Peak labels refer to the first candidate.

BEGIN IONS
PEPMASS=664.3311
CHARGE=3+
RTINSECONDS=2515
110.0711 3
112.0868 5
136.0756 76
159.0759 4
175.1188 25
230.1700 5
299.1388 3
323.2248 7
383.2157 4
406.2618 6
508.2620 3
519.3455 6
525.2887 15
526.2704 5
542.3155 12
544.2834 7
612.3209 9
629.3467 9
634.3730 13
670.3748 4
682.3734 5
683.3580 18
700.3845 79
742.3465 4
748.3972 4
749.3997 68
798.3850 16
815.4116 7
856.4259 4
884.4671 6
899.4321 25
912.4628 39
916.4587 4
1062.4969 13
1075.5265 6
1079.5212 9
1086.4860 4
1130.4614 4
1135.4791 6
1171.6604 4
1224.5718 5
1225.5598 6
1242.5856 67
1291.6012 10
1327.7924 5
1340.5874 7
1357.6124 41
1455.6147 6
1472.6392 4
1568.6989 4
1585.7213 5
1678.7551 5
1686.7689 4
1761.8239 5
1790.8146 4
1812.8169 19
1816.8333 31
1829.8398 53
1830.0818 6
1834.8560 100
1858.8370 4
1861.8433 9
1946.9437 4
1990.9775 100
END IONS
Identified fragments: y1 at 175.1188, y4 at 542.3155, y5 at 629.3467, y6 at 700.3845, y7 at 815.4116, y8 at 916.4587, y9 at 1079.5212, y10 at 1242.5856, y11 at 1357.6124, y12 at 1472.6392, y13 at 1585.7213, b1 at 406.2618, b2 at 519.3455, b3 at 634.3730, b4 at 749.3997, b5 at 912.4628, b6 at 1075.5265, b8 at 1291.6012, y4-NH3 at 525.2887, y5-NH3 at 612.3209, y6-H2O at 682.3734, y6-NH3 at 683.3580, y7-NH3 at 798.3850, y8-NH3 at 899.4321, y9-NH3 at 1062.4969, y10-H2O at 1224.5718, y10-NH3 at 1225.5598, y11-NH3 at 1340.5874, y12-NH3 at 1455.6147, y13-NH3 at 1568.6989, a5 at 884.4671, p at 1990.9775, int(AS) at 159.0759, Imm-R-NH3 at 112.0868, Imm-Y at 136.0756
Possible sequences:
1) [TMTpro]-TLDDYYTDASPNRR: 99%
Theoretical neutral mass: 1989.9717 Da
Precursor error: -0.1 ppm
Intensity explained: 69%
Cleavages seen: 11 of 13
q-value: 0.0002
Source protein: Phospholipase ABHD3 (Abhd3, D4A3D4)

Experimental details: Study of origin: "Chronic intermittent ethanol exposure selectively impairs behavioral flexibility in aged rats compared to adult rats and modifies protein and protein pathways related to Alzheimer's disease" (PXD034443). The biological material was derived from Rattus norvegicus. Experimental condition: material: hippocampus; time: young adult (8 weeks old at start); tmt mix: ethanol gavage and water gavage rats; fraction: 16. Cleaved with trypsin. Data were collected on Q Exactive HF.